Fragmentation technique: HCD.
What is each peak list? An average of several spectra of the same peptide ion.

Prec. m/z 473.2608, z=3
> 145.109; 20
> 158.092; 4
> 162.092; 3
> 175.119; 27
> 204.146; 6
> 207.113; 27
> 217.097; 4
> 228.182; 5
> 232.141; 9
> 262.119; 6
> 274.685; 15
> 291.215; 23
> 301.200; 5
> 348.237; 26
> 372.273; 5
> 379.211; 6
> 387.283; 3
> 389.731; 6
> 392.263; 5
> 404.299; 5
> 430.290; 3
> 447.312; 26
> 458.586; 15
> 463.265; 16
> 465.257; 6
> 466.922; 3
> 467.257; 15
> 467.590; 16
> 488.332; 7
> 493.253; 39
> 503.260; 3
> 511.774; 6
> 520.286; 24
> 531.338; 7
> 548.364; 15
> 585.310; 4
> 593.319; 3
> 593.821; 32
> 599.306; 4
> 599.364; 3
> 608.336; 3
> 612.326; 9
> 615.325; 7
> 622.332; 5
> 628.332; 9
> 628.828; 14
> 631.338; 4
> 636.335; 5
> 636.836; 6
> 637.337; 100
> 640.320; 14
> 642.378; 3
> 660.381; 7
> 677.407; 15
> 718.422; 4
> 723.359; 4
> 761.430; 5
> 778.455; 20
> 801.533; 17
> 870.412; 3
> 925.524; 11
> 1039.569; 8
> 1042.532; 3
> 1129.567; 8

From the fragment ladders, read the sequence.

The precursor at m/z 473.2608, charge 3+, has a neutral mass of 1416.761 Da.

In the y series, reading runs from the C-terminus and begins at water plus a proton (19.018):
y1 175.119: +156.101 = R
y2 447.312: +272.193 = K(+144.10)
y3 548.364: +101.052 = T
y4 677.407: +129.043 = E
y5 778.455: +101.048 = T
y6 925.524: +147.069 = F
y7 1039.569: +114.045 = N
From the final y ion to the full peptide (MH+): 378.20 = perhaps A + Y, or F + S, or H + P, after taking off the terminal +144.10 (order unknown)

b ladder, starting at 1.007 for a proton, read from the N-terminus:
b1 232.141: +231.134 = S with the terminal +144.10
b2 379.211: +147.070 = F
b3 493.253: +114.042 = N
b4 640.320: +147.067 = F
b6 870.412: +230.092 = perhaps E + T, or M + V (order unknown)
Remainder from the last b ion to MH+ minus water: 529.35 = a stretch that the mass alone does not identify

Peptide match (itraq4)-SFNFTETK(itraq4)R; calc. mass 1416.760 Da.

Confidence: 99%
Ion assignments: 175.119 -> y1, 447.312 -> y2, 548.364 -> y3, 274.685 -> y3^2, 677.407 -> y4, 778.455 -> y5, 389.731 -> y5^2, 925.524 -> y6, 463.265 -> y6^2, 1039.569 -> y7, 520.286 -> y7^2, 593.821 -> y8^2, 232.141 -> b1, 379.211 -> b2, 493.253 -> b3, 640.320 -> b4, 870.412 -> b6, 622.332 -> b8^2, 158.092 -> y1-17, 430.290 -> y2-17, 531.338 -> y3-17, 660.381 -> y4-17, 761.430 -> y5-17, 511.774 -> y7-17^2, 585.310 -> y8-17^2, 723.359 -> b5-18, 204.146 -> a1, 465.257 -> a3, 612.326 -> a4, 467.257 -> p-18^3, 467.590 -> p-17^3, 262.119 -> FN internal, 145.109 -> intact tag